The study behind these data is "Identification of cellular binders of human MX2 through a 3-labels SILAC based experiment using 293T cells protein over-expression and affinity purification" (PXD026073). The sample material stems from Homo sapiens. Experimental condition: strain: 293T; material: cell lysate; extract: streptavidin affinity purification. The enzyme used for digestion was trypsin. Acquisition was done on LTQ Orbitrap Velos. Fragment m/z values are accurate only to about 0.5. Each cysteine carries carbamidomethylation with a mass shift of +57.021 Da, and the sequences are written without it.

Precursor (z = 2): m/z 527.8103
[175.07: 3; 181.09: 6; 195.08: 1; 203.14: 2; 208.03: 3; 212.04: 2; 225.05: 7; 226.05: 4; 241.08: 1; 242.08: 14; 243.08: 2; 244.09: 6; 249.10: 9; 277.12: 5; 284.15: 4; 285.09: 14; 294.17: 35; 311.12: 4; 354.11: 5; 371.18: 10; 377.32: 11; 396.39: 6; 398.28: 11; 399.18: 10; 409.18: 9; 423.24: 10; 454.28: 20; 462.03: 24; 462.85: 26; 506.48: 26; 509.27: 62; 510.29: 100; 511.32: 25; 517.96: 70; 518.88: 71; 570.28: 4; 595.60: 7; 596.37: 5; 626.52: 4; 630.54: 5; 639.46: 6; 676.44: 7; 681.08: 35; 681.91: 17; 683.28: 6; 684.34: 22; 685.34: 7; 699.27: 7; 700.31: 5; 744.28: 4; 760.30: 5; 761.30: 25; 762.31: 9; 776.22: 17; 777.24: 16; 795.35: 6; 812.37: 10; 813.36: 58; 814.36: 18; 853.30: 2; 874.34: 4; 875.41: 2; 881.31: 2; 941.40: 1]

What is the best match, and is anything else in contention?
LQEK(+4.03)EELR(+6.02)
Probability: 0.99

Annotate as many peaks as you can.
181.09 → y1
225.05 → b2-NH3
242.08 → b2
294.17 → y2
354.11 → b3-NH3
371.18 → b3
398.28 → y6-H2O^2+
423.24 → y3
518.88 → parent-H2O^2+
684.34 → y5
685.34 → y5 isotope
744.28 → b6-NH3
761.30 → b6
762.31 → b6 isotope
795.35 → y6-H2O
813.36 → y6
814.36 → y6 isotope
874.34 → b7
875.41 → b7 isotope

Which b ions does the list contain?
b2, b3, b6 and b7.

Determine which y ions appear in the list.
y1, y2, y3, y5 and y6.